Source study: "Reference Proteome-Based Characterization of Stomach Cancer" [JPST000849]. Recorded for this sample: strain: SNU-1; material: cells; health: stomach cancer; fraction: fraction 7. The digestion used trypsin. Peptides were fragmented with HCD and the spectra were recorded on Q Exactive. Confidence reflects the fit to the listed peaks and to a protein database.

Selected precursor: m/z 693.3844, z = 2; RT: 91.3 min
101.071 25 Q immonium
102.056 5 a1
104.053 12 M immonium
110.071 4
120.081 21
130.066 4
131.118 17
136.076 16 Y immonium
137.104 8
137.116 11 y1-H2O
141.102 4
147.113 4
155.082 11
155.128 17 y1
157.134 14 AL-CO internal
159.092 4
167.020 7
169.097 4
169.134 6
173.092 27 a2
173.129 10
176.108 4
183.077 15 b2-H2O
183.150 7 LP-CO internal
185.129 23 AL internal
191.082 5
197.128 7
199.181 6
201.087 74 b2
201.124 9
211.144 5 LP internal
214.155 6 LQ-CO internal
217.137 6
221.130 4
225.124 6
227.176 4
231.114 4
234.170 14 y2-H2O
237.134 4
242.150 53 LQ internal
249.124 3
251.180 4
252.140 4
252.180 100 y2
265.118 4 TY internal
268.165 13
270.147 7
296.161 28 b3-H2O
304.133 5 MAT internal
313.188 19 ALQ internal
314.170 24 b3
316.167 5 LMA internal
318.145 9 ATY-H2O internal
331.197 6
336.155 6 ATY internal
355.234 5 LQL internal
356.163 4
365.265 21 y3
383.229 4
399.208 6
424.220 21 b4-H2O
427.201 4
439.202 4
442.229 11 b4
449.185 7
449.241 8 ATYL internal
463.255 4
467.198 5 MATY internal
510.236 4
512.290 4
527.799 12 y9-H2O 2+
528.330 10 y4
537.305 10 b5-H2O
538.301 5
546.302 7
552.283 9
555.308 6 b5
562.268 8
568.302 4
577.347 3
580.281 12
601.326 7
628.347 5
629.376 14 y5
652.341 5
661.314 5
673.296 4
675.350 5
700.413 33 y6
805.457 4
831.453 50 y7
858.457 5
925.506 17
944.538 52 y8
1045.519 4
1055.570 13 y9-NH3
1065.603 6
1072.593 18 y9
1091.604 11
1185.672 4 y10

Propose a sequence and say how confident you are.
EALQLMATYLPK[+8.0142]
How sure: confident

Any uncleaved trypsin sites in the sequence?
Count: 0.

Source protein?
26S proteasome non-ATPase regulatory subunit 1 (PSMD1, Q99460), residues 418 to 429.